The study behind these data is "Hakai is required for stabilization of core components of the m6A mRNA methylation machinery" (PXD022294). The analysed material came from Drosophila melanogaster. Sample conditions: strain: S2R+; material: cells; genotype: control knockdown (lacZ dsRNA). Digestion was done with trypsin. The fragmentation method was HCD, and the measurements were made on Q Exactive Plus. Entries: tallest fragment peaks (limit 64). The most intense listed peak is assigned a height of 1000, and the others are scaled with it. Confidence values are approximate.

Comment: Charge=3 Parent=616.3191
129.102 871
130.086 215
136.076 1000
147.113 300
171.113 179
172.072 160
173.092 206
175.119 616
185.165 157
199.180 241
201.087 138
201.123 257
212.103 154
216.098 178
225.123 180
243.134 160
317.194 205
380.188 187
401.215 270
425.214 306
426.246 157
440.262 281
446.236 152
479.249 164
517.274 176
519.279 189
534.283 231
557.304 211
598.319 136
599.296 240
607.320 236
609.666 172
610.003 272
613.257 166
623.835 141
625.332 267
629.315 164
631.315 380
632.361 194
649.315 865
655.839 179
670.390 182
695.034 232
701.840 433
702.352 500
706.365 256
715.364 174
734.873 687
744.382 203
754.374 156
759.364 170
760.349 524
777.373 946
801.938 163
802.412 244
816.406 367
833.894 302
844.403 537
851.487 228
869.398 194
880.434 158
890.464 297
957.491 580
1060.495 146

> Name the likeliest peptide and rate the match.
1. SQKELEELLQSQESAK: 99%

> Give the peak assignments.
y1-H2O = 129.102, y1-NH3 = 130.086, y1 = 147.113, y2-NH3 = 201.123, b2 = 216.098, y7-H2O++ = 380.188, b8++ = 479.249, y11++ = 631.315, y6 = 649.315, b6 = 715.364, y7-H2O = 759.364, y7-NH3 = 760.349, y7 = 777.373, a7 = 816.406, b7 = 844.403, y8 = 890.464, b8 = 957.491

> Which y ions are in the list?
y1, y6, y7, y8 and y11.

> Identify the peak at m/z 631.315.
For m/z 631.315, the assignment is y11++: the last 11 residues (EELLQSQESAK), charge 2+.

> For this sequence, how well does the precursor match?
Expected m/z 616.3179; deviation +1.9 ppm.